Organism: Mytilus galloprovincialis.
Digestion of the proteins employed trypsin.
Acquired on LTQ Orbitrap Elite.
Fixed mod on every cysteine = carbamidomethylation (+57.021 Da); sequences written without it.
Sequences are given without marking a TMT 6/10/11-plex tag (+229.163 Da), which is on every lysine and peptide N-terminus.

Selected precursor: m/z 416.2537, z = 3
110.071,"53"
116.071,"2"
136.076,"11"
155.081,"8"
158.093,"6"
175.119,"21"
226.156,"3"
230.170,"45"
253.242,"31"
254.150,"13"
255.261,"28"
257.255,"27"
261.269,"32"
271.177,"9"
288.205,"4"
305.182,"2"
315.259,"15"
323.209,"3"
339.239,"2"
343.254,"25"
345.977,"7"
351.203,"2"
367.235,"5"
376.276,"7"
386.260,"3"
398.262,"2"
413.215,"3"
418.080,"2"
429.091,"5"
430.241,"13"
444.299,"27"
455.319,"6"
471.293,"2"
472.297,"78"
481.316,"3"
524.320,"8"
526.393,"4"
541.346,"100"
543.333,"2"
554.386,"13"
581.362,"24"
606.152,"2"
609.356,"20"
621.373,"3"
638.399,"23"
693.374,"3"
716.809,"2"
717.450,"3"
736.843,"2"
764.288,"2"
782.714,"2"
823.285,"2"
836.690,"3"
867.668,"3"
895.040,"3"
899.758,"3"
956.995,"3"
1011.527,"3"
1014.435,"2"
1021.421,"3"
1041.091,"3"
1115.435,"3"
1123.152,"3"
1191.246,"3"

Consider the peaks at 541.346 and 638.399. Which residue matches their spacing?
Subtraction gives 97.053, which matches the residue mass of proline (P) (97.053).

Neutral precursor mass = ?
The neutral mass is 1245.739 Da, from (m/z − 1.00728) × 3.

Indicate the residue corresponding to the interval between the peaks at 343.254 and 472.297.
Gap 129.043: glutamate (E), residue mass 129.043.

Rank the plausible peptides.
LEHPPGVLR
Confidence: confident, 99%

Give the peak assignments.
Imm-H = 110.07 | internal PG = 155.08 | y1-NH3 = 158.09 | y1 = 175.12 | intact tag = 230.17 | internal PGV = 254.15 | y5²⁺ = 271.18 | y2 = 288.21 | b3²⁺ = 305.18 | a1 = 315.26 | b1 = 343.25 | internal PPGV = 351.20 | internal PGVL = 367.24 | b2 = 472.30 | y5-NH3 = 524.32 | y5 = 541.35 | a3 = 581.36 | b3 = 609.36 | y6-NH3 = 621.37 | y6 = 638.40